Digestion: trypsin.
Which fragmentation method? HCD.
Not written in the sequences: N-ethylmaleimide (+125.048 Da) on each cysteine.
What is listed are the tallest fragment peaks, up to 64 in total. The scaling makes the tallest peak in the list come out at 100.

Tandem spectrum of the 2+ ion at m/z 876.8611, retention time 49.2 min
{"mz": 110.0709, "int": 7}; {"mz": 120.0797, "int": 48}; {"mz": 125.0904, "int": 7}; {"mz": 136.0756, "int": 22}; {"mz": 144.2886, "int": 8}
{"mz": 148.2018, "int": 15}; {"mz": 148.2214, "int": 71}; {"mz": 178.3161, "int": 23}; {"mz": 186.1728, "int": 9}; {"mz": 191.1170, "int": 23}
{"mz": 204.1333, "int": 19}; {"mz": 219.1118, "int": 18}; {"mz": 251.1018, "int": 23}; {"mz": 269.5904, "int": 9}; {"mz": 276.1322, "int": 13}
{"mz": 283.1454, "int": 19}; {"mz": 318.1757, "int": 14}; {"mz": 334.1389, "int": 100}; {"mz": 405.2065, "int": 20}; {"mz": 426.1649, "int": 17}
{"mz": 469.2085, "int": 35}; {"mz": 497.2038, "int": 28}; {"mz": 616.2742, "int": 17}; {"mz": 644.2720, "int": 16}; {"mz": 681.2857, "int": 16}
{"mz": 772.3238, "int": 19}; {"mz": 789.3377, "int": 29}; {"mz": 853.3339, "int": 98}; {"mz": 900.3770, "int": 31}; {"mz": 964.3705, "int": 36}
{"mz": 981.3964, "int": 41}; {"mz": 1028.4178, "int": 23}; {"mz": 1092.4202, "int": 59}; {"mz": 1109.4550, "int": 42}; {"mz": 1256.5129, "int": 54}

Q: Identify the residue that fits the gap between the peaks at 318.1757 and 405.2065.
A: The separation is 87.0308, consistent with serine (S) at residue mass 87.0320.

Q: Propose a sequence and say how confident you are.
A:
- FADYFQQGDM(ox)ESNGK (99%)

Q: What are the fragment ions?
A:
mz,ion
120.0797,F immonium
136.0756,Y immonium
191.1170,a2
204.1333,y2
219.1118,b2
276.1322,int(FQ)
318.1757,y3
334.1389,b3
405.2065,y4
426.1649,int(DYF)
469.2085,a4
497.2038,b4
616.2742,a5
644.2720,b5
681.2857,y6
772.3238,b6
789.3377,y8-CH4SO
853.3339,y8
900.3770,b7
964.3705,y9-NH3
981.3964,y9
1092.4202,y10-NH3
1109.4550,y10
1256.5129,y11